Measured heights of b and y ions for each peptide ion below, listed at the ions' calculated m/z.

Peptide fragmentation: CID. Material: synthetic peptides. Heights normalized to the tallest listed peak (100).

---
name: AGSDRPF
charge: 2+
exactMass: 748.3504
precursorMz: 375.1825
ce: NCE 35
productMz: [621.299, 311.153, 331.125, 534.267, 678.321, 129.066, 263.139, 419.240, 487.226, 339.664, 216.098, 292.643, 166.086, 584.279]
relInt: [100, 48, 33, 32, 27, 23, 21, 18, 17, 13, 11, 8, 2, 2]
annotation: ["y5", "y5^2", "b4", "y4", "y6", "b2", "y2", "y3", "b5", "y6^2", "b3", "b6^2", "y1", "b6"]

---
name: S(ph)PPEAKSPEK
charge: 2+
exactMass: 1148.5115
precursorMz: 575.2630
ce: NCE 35
productMz: [491.764, 443.237, 460.240, 373.208, 788.415, 659.372, 885.468, 777.318, 1003.413]
relInt: [100, 11, 4, 3, 3, 2, 2, 1, 1]
annotation: ["y9^2", "y8^2", "y4", "y3", "y7", "y6", "y8", "b7", "b9"]

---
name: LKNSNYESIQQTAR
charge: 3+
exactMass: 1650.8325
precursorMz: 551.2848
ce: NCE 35
productMz: [603.321, 475.262, 525.267, 589.296, 347.204, 653.325, 425.209, 803.437, 703.849, 402.222, 246.156, 468.725, 849.410, 936.442, 720.367, 739.368, 302.164, 358.706, 716.405, 648.813, 1049.526, 356.229, 466.743, 175.119, 605.297, 360.687, 443.261, 238.135, 242.186, 557.304, 705.834, 769.882, 932.480, 1177.585]
relInt: [100, 58, 43, 38, 36, 33, 31, 30, 23, 20, 19, 19, 19, 16, 14, 14, 13, 11, 9, 8, 8, 7, 7, 4, 4, 3, 3, 2, 2, 2, 2, 2, 2, 1]
annotation: ["y5", "y4", "b9^2", "b10^2", "y3", "b11^2", "b7^2", "y7", "b12^2", "y7^2", "y2", "b8^2", "b7", "b8", "b6", "b13^2", "y5^2", "y6^2", "y6", "y11^2", "b9", "b3", "y8^2", "y1", "y10^2", "b6^2", "b4", "y4^2", "b2", "b5", "y12^2", "y13^2", "y8", "b10"]

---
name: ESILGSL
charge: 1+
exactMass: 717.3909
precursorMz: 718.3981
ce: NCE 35
productMz: [587.304, 389.239, 443.250, 330.166, 500.271, 502.324, 276.155, 219.134]
relInt: [100, 84, 81, 48, 43, 38, 7, 5]
annotation: ["b6", "y4", "b4", "b3", "b5", "y5", "y3", "y2"]

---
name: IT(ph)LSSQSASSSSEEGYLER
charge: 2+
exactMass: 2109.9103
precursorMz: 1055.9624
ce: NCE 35
productMz: [1243.544, 1401.613, 1156.512, 637.330, 1069.480, 982.448, 1314.581, 417.246, 908.913, 766.373, 1703.735, 895.416, 955.413, 1616.703, 999.420, 1529.671, 868.381, 580.309, 765.339, 852.371, 1474.594, 1694.679, 1936.806, 797.344, 808.855, 1345.552, 304.162, 582.253, 710.312, 1816.820, 535.243, 1807.763, 408.189, 495.221, 1042.445, 1531.616, 622.276, 701.310, 1216.509, 1129.477]
relInt: [100, 80, 68, 53, 53, 48, 42, 34, 31, 28, 28, 27, 22, 22, 17, 17, 15, 13, 11, 11, 8, 8, 7, 6, 6, 6, 5, 5, 5, 5, 4, 4, 3, 3, 3, 3, 2, 2, 2, 1]
annotation: ["y11", "y13", "y10", "y5", "y9", "y8", "y12", "y3", "y17^2", "y6", "y16", "y7", "b9", "y15", "y18^2", "y14", "b8", "y4", "y14^2", "y16^2", "b14", "b16", "b18", "b7", "y15^2", "b13", "y2", "b5", "b6", "y17", "y9^2", "b17", "b3", "b4", "b10", "b15", "y11^2", "y13^2", "b12", "b11"]

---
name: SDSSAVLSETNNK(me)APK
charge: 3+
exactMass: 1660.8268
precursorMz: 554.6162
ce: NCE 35
productMz: [730.391, 643.359, 607.841, 686.875, 203.066, 501.764, 558.306, 290.098, 393.727, 448.167, 660.320, 709.842, 787.905, 547.236]
relInt: [100, 29, 24, 19, 11, 8, 3, 2, 2, 2, 2, 2, 2, 1]
annotation: ["y14^2", "y12^2", "y11^2", "y13^2", "b2", "y9^2", "y10^2", "b3", "y7^2", "b5", "b7", "b14^2", "y15^2", "b6"]

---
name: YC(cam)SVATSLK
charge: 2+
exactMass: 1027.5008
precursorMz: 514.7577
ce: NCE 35
productMz: [705.414, 324.101, 618.382, 865.445, 448.277, 347.229, 411.133, 433.226, 519.314]
relInt: [100, 36, 10, 7, 5, 4, 4, 3, 2]
annotation: ["y7", "b2", "y6", "y8", "y4", "y3", "b3", "y8^2", "y5"]

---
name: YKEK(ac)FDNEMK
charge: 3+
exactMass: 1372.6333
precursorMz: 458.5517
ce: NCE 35
productMz: [521.239, 605.792, 278.153, 548.751, 427.208, 636.266, 392.171, 783.334, 147.113, 369.695, 484.230, 614.271, 591.314, 1096.495, 261.123, 407.196, 853.409, 421.208, 738.382, 967.452, 318.637]
relInt: [100, 67, 64, 62, 38, 21, 15, 13, 12, 8, 8, 8, 6, 5, 4, 4, 4, 3, 3, 2, 1]
annotation: ["y4", "y9^2", "y2", "b8^2", "b6^2", "y5", "y6^2", "y6", "y1", "b5^2", "b7^2", "b9^2", "b4", "b8", "y4^2", "y3", "b6", "b3", "b5", "b7", "y5^2"]

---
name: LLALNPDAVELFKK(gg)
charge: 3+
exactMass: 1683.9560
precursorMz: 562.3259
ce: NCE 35
productMz: [729.901, 694.383, 536.319, 637.841, 580.819, 227.175, 778.446, 786.443, 649.403, 808.456, 389.251, 525.340, 1036.567, 261.156, 298.213, 411.297, 907.525, 325.205, 439.261, 737.419, 1160.631]
relInt: [100, 18, 15, 15, 13, 12, 11, 10, 9, 9, 6, 5, 5, 4, 4, 3, 3, 2, 2, 1, 1]
annotation: ["y12^2", "y11^2", "y3", "y10^2", "y9^2", "b2", "y5", "y13^2", "y4", "b8", "y2", "b5", "b10", "y1", "b3", "b4", "b9", "y4^2", "y6^2", "b7", "y9"]

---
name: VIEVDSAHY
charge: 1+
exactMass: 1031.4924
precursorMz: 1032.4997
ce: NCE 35
productMz: [851.426, 319.140, 477.209, 691.305, 820.347, 714.367, 592.236, 390.177, 556.298, 643.330, 342.202, 933.431, 441.271]
relInt: [100, 21, 21, 20, 18, 16, 13, 6, 4, 4, 3, 3, 2]
annotation: ["b8", "y2", "y4", "y6", "y7", "b7", "y5", "y3", "b5", "b6", "b3", "y8", "b4"]

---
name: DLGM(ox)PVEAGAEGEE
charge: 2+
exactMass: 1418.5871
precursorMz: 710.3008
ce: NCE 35
productMz: [791.305, 629.296, 987.427, 662.263, 758.339, 433.175, 829.376, 1086.477, 591.226, 1272.541, 957.435, 463.167, 1143.499, 534.204, 886.398, 286.140, 334.124, 530.228, 229.118, 277.103, 1191.483, 890.374, 1134.462]
relInt: [100, 99, 97, 82, 77, 54, 36, 31, 29, 28, 27, 18, 12, 11, 10, 8, 8, 6, 4, 4, 3, 2, 2]
annotation: ["y8", "b6", "y10", "y7", "b7", "b4", "b8", "b11", "y6", "b13", "b10", "y4", "b12", "y5", "b9", "b3", "y3", "b5", "b2", "y2", "y12", "y9", "y11"]

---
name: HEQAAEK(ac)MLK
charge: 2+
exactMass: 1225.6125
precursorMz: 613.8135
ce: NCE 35
productMz: [960.518, 832.460, 267.109, 1089.561, 1080.514, 561.343, 967.430, 761.423, 836.390, 690.385, 666.284, 537.242, 418.698, 466.204, 391.237, 395.167, 260.197, 416.733, 480.763, 484.219, 540.761, 545.284]
relInt: [100, 58, 48, 46, 30, 25, 25, 24, 20, 19, 13, 11, 10, 10, 7, 7, 5, 4, 3, 3, 3, 2]
annotation: ["y8", "y7", "b2", "y9", "b9", "y4", "b8", "y6", "b7", "y5", "b6", "b5", "b7^2", "b4", "y3", "b3", "y2", "y7^2", "y8^2", "b8^2", "b9^2", "y9^2"]

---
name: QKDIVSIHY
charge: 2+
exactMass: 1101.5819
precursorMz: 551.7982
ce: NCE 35
productMz: [461.261, 784.456, 319.140, 974.531, 846.436, 519.256, 618.325, 731.409, 584.340, 372.188, 485.272, 921.515, 257.161, 487.769, 432.224, 671.372, 182.081, 309.666]
relInt: [100, 75, 43, 42, 33, 31, 21, 17, 16, 10, 8, 7, 6, 6, 5, 5, 4, 4]
annotation: ["b8^2", "b7", "y2", "y8", "y7", "y4", "y5", "y6", "b5", "b3", "b4", "b8", "b2", "y8^2", "y3", "b6", "y1", "y5^2"]